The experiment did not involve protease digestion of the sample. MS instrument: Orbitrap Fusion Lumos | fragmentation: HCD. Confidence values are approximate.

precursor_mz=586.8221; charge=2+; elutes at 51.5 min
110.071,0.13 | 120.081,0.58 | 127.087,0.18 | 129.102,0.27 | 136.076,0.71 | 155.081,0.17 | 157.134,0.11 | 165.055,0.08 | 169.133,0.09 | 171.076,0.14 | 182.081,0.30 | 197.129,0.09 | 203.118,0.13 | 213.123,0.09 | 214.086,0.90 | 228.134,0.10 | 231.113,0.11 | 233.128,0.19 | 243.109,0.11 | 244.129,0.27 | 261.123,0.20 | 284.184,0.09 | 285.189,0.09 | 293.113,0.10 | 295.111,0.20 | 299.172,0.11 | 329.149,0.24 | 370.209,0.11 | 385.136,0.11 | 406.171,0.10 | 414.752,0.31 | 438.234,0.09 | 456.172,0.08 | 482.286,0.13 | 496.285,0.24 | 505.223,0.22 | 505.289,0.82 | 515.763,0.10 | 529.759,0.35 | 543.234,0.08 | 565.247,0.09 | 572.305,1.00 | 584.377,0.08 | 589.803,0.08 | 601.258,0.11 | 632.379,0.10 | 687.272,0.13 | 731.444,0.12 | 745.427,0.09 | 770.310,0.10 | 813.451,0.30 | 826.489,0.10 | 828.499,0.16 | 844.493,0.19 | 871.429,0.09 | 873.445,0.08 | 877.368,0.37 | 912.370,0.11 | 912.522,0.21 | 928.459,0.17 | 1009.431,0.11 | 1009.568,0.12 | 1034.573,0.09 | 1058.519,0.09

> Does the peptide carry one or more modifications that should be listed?
The answer is no.

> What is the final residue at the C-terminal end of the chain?
Residue: tyrosine (Y).

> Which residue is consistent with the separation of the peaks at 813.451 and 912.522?
That is a gap of 99.071, so it matches valine (V) (residue mass 99.068).

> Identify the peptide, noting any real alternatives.
1) YPVKEKVFY | 0.99

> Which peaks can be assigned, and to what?
505.289 [y(8) 2+], 136.076 [imm Y], 120.081 [imm F], 813.451 [y(6)], 182.081 [y(1)], 496.285 [b(8) 2+], 329.149 [y(2)], 912.522 [y(7)], 261.123 [b(2)], 233.128 [a(2)], 844.493 [b(7)], 1009.568 [y(8)], 826.489 [b(7)-H2O], 745.427 [b(6)]

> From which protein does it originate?
Epoxide hydrolase 1 (EPHX1, P07099), residues 283 to 291.